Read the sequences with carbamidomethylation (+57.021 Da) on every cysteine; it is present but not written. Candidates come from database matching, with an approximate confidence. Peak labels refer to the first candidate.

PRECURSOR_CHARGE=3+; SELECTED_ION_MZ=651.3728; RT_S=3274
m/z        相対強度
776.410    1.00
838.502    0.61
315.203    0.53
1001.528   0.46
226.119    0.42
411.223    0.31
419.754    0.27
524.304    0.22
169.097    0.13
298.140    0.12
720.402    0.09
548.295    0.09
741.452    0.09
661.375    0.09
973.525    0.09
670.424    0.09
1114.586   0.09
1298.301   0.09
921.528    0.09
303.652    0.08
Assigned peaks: internal PA = 169.097 | internal PQ = 226.119 | internal PAE = 298.140 | y3 = 315.203 | internal LPAE = 411.223 | y8++ = 419.754 | internal PAELL = 524.304 | b4 = 548.295 | b5 = 661.375 | y6 = 670.424 | y7 = 741.452 | b6 = 776.410 | y8 = 838.502 | a8 = 973.525 | b8 = 1001.528 | b9 = 1114.586
First choice: RFPFLDPQLPAELLPAK
Posterior probability: 0.99
Chemical formula: C94H146N22O23
Precursor error: +1.8 ppm
Share of listed intensity explained: 93%
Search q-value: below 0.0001
Protein match: PaaX family transcriptional regulator (RAM_25695, A0A9R0NZM2)
Protein positions: 209-225
Order not shown by the fragments: R1-F4, P7-Q8, E12-L14, P15-K17

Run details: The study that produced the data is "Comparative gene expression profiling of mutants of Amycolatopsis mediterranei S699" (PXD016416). Material from Amycolatopsis mediterranei S699 was analysed. The sample: material: cells. Digestion enzyme: trypsin. Instrument of acquisition: Q Exactive.